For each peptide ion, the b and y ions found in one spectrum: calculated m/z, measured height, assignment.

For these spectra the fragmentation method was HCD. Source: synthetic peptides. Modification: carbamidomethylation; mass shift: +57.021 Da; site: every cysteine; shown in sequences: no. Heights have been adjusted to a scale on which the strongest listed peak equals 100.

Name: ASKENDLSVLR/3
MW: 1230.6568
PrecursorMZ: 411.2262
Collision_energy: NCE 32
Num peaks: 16
159.076 3 b2
175.119 19 y1
287.171 2 b3
288.203 19 y2
323.146 4 b6²⁺
387.271 21 y3
416.214 4 b4
474.303 100 y4
530.257 3 b5
537.301 1 y9²⁺
580.817 2 y10²⁺
587.388 8 y5
645.284 34 b6
702.414 1 y6
816.457 3 y7
945.500 4 y8

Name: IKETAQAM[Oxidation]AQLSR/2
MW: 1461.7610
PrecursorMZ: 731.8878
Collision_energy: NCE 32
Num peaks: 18
175.119 17 y1
242.186 48 b2
262.151 20 y2
371.229 50 b3
375.235 20 y3
472.277 7 b4
503.294 11 y4
543.314 13 b5
574.331 28 y5
675.346 59 y12²⁺
721.366 22 y6
742.409 9 b7
792.403 43 y7
889.445 7 b8
920.462 41 y8
991.499 50 y9
1092.547 63 y10
1221.589 100 y11

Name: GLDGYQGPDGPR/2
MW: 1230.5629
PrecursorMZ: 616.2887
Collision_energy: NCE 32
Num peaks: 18
171.113 34 b2
175.119 4 y1
272.172 5 y2
286.140 14 b3
329.193 86 y3
343.161 8 b4
363.680 3 y7²⁺
444.220 2 y4
445.212 2 y8²⁺
506.225 5 b5
541.273 22 y5
598.294 100 y6
634.283 1 b6
691.305 1 b7
726.353 45 y7
889.416 11 y8
946.438 23 y9
1061.465 26 y10

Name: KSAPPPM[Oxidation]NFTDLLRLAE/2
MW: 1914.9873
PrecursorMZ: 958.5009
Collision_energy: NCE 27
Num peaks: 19
148.060 1 y1
287.171 4 b3
384.224 2 b4
488.283 3 y4
714.451 8 y6
718.366 6 y12²⁺
766.893 12 y13²⁺
792.914 3 b14²⁺
815.419 100 y14²⁺
849.456 3 b15²⁺
850.937 12 y15²⁺
884.974 8 b16²⁺
894.453 3 y16²⁺
930.525 2 y8
1077.594 1 y9
1191.637 1 y10
1202.551 3 b11
1435.725 1 y12
1532.778 2 y13

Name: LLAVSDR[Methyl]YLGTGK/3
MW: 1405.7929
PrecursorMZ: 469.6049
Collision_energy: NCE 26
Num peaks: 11
204.134 2 y2
227.175 9 b2
298.213 2 b3
362.203 1 y4
404.737 1 y7²⁺
505.767 7 y9²⁺
555.301 13 y10²⁺
590.820 100 y11²⁺
638.351 1 y6
647.362 23 y12²⁺
1010.527 1 y9

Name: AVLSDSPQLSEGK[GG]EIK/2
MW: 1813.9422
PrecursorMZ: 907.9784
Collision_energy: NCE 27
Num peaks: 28
147.113 10 y1
171.113 30 b2
260.197 9 y2
284.197 20 b3
371.229 16 b4
389.239 7 y3
486.256 12 b5
573.288 18 b6
621.838 34 y10²⁺
631.377 3 y4
665.354 20 y11²⁺
688.399 21 y5
713.862 4 b13²⁺
722.868 6 y12²⁺
766.384 17 y13²⁺
798.399 6 b8
817.441 15 y6
822.926 38 y14²⁺
904.473 52 y7
911.483 8 b9
1017.557 26 y8
1145.616 11 y9
1242.669 100 y10
1329.701 27 y11
1426.717 4 b13
1444.728 14 y12
1531.760 22 y13
1644.844 8 y14

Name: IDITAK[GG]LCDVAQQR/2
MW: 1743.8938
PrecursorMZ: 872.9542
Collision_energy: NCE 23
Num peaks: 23
175.119 63 y1
303.178 18 y2
431.236 21 y3
443.250 13 b4
502.273 53 y4
514.287 16 b5
601.342 26 y5
651.833 34 y10²⁺
702.357 75 y11²⁺
716.369 25 y6
756.425 51 b6
758.899 61 y12²⁺
816.412 50 y13²⁺
869.509 41 b7
876.399 83 y7
989.483 100 y8
1029.540 18 b8
1144.567 27 b9
1231.621 57 y9
1243.635 36 b10
1302.658 32 y10
1314.672 20 b11
1403.706 12 y11

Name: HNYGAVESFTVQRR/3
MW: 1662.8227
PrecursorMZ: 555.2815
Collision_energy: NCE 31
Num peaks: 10
175.119 5 y1
252.109 25 b2
415.172 4 b3
447.251 11 y7²⁺
543.231 3 b5
561.307 3 y9²⁺
596.825 3 y10²⁺
625.336 27 y11²⁺
706.868 73 y12²⁺
763.889 100 y13²⁺

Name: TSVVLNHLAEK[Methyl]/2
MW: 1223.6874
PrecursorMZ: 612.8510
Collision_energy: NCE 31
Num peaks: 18
161.128 10 y1
189.087 28 b2
288.155 36 b3
290.171 4 y2
361.208 14 y3
363.201 5 y6²⁺
387.224 15 b4
419.743 17 y7²⁺
469.277 48 y8²⁺
474.292 12 y4
518.811 35 y9²⁺
562.327 19 y10²⁺
611.351 33 y5
725.394 58 y6
838.478 100 y7
937.547 75 y8
1036.615 26 y9
1064.573 4 b10

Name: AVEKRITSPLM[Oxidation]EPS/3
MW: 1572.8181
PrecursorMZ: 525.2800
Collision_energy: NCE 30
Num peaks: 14
106.050 6 y1
171.113 7 b2
203.103 100 y2
300.155 1 b3
332.145 3 y3
443.261 4 b8²⁺
491.788 4 b9²⁺
548.330 33 b10²⁺
621.847 29 b11²⁺
686.369 46 b12²⁺
697.436 1 b6
798.483 2 b7
885.515 4 b8
1095.652 4 b10

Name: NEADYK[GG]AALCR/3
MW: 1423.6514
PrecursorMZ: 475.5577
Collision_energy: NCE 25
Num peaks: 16
175.119 11 y1
224.620 5 y3²⁺
244.093 33 b2
315.130 9 b3
335.150 19 y2
416.727 12 y6²⁺
430.157 11 b4
448.234 55 y3
498.258 27 y7²⁺
519.271 74 y4
555.772 9 y8²⁺
590.308 100 y5
591.290 49 y9²⁺
593.220 6 b5
655.812 11 y10²⁺
832.446 10 y6

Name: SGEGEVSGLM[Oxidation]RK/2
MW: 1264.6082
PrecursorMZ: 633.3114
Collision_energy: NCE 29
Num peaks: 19
145.061 19 b2
147.113 6 y1
274.103 28 b3
303.214 6 y2
331.125 15 b4
403.731 9 y7²⁺
450.249 5 y3
460.167 40 b5
468.253 6 y8²⁺
496.763 56 y9²⁺
559.236 18 b6
561.285 27 y10²⁺
589.795 22 y11²⁺
620.355 50 y5
707.387 100 y6
806.455 67 y7
935.498 9 y8
992.519 37 y9
1119.510 6 b11

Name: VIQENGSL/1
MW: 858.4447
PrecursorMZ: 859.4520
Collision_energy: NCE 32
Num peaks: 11
132.102 7 y1
213.160 55 b2
219.134 13 y2
276.155 9 y3
341.218 100 b3
390.198 10 y4
470.261 33 b4
519.241 14 y5
584.304 11 b5
641.325 17 b6
647.299 19 y6

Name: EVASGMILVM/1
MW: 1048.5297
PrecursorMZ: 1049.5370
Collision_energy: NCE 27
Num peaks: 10
229.118 3 b2
249.127 7 y2
300.155 4 b3
387.187 4 b4
444.209 9 b5
475.295 4 y4
575.249 75 b6
688.333 100 b7
801.417 87 b8
900.486 29 b9